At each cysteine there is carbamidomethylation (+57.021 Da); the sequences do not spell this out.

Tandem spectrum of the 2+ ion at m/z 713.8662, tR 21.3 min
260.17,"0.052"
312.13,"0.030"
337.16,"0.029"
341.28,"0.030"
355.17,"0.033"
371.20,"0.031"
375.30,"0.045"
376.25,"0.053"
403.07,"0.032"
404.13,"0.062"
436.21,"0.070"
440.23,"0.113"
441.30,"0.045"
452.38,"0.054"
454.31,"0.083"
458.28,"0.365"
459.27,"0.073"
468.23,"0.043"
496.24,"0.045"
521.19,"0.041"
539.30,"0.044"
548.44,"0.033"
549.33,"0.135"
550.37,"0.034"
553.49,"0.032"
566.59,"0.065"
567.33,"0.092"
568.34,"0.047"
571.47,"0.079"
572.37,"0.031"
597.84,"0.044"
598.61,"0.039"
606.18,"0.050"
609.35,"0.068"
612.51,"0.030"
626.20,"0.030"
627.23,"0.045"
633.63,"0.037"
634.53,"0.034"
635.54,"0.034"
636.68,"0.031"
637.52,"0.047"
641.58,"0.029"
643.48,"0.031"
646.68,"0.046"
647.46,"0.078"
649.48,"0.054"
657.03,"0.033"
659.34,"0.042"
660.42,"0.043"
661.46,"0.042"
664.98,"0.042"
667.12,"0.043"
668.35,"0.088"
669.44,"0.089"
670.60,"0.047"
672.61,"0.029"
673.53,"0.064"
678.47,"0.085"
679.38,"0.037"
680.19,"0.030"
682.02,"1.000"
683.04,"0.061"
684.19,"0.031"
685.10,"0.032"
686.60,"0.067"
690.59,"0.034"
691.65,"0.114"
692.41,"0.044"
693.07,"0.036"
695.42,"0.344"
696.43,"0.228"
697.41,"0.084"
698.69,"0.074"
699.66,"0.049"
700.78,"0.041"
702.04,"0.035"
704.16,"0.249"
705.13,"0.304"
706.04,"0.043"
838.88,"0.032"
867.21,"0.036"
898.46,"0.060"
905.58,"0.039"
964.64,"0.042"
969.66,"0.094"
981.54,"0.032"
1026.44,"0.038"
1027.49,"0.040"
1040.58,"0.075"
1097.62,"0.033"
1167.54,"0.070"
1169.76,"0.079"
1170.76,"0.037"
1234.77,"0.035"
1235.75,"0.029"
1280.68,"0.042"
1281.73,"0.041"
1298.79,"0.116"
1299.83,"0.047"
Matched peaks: 458.28 is b4 | 705.13 is prec-H2O^2 | 1298.79 is y11 | 440.23 is b4-H2O | 969.66 is y8 | 1169.76 is y10 | 1040.58 is y9 | 459.27 is b4 13C | 1167.54 is b10 | 260.17 is y2 | 637.52 is y5 | 1299.83 is y11 13C | 1170.76 is y10 13C | 643.48 is b6
Hits:
1) KEEAANM[Oxidation]YTILK | very strong
Mods: oxidation on M7 | Elemental formula: C62H103N15O21S | Monoisotopic mass: 1425.7174 Da | Precursor error: +0.3 ppm | Intensity explained: 21% | From protein: RQC P-site tRNA stabilizing factor (rqcP, P37557) | Precursor neutral mass: 1425.718 Da

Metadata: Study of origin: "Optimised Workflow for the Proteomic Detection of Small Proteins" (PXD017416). This one is from Bacillus subtilis subsp. subtilis str. 168. Recorded for this sample: strain: 168 trp+; material: cells (intracellular proteins); extract: Lys-C digest; method: LTQ Orbitrap Elite, CID. MS2 fragmentation method: CID. Low-resolution MS/MS; allow 0.5 m/z on fragment masses.